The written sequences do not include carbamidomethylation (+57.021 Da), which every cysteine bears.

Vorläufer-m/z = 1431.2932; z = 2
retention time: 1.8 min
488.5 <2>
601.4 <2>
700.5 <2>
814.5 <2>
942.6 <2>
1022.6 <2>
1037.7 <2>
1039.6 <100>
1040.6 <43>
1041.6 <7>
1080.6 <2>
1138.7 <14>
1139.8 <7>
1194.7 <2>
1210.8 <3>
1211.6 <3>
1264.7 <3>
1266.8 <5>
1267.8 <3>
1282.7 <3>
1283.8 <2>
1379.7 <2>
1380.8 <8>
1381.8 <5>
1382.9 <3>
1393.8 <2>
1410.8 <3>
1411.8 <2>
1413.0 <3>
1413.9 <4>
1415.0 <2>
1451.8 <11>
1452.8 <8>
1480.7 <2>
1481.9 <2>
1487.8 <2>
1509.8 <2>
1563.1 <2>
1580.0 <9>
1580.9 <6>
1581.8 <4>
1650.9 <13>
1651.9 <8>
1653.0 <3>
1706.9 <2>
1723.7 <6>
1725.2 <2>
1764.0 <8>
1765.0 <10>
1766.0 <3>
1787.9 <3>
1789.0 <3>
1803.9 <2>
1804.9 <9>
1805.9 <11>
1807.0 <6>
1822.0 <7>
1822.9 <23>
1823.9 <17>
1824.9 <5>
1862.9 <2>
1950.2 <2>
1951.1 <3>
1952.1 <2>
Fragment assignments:
601.4 → y5
700.5 → y6 +V
814.5 → y7 +N
942.6 → y8 +Q
1039.6 → y9 +P
1138.7 → y10 +V
1266.8 → y11 +Q
1380.8 → y12 +N
1451.8 → y13 +A
1580.0 → y14 +Q
1650.9 → y15 +A
1764.0 → y16 +L
1950.2 → y18 +SV
1211.6 → b12
1282.7 → b13 +A
1410.8 → b14 +Q
1481.9 → b15 +A
1723.7 → b17 +NQ
1822.9 → b18 +V
1022.6 → y9-NH3
1080.6 → b11-H2O
1194.7 → b12-NH3
1264.7 → b13-H2O
1804.9 → b18-H2O
1805.9 → b18-NH3
1040.6 → y9 iso1
1139.8 → y10 iso1
1267.8 → y11 iso1
1283.8 → b13 iso1
1381.8 → y12 iso1
1411.8 → b14 iso1
1452.8 → y13 iso1
1580.9 → y14 iso1
1651.9 → y15 iso1
1765.0 → y16 iso1
1807.0 → b18-NH3 iso1
1823.9 → b18 iso1
1951.1 → y18 iso1
Best candidate: AQILQ(deam)QAGTSVLAQANQVPQNVLSLLR 0.35; or AQILQQ(deam)AGTSVLAQANQVPQNVLSLLR 0.35; or AQ(deam)ILQQAGTSVLAQANQVPQNVLSLLR 0.25
Neutral mass: 2860.572 Da

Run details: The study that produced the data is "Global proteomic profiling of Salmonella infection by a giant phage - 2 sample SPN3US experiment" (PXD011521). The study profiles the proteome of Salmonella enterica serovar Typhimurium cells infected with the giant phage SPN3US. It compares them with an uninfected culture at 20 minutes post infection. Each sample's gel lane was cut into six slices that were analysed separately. Cleavage enzyme: trypsin. Tandem mass spectra were obtained on LTQ Orbitrap Velos. MS2 resolution: low (0.5 m/z tolerance).